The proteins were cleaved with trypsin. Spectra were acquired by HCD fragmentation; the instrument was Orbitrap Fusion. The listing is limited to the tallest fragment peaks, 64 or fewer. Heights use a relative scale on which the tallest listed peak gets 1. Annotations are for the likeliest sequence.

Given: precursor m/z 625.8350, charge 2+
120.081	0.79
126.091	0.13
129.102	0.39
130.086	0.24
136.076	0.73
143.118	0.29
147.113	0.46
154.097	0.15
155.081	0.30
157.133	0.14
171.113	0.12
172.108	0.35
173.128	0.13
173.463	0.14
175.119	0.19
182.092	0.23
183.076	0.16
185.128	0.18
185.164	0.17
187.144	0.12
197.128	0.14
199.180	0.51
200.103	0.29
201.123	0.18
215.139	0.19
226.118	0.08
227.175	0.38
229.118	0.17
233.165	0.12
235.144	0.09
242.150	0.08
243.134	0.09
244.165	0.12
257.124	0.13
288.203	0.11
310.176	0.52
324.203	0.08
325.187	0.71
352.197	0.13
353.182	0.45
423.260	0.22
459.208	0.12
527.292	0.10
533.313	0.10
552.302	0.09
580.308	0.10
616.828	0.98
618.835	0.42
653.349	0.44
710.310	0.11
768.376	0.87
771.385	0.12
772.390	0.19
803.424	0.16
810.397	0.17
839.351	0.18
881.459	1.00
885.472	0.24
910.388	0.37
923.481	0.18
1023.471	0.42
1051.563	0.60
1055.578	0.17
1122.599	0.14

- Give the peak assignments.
  881.459 → y7
616.828 → p-H2O(2+)
768.376 → y6
136.076 → Y immonium
1051.563 → y9
310.176 → y2
147.113 → y1
353.182 → b4-NH3
653.349 → y5
129.102 → y1-H2O
172.108 → a2
200.103 → b2
143.118 → GL-CO internal
130.086 → y1-NH3
182.092 → b2-H2O
423.260 → y3
215.139 → EL-CO internal
201.123 → LD-CO internal
923.481 → b9-H2O
810.397 → b8-H2O
229.118 → LD internal
183.076 → b2-NH3
1122.599 → y10
352.197 → b4-H2O
257.124 → b3
459.208 → LDTE internal
171.113 → GL internal
580.308 → b6-H2O
552.302 → y4
243.134 → EL internal
242.150 → AGL internal

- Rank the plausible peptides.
  QAGLLDTELYK
How sure: near certain
Further peaks fit a co-eluting peptide: ILLAEDDFASR [z=2] - y1 175.119, b2 227.175, y6 710.310, y7 839.351, y8 910.388, y9 1023.471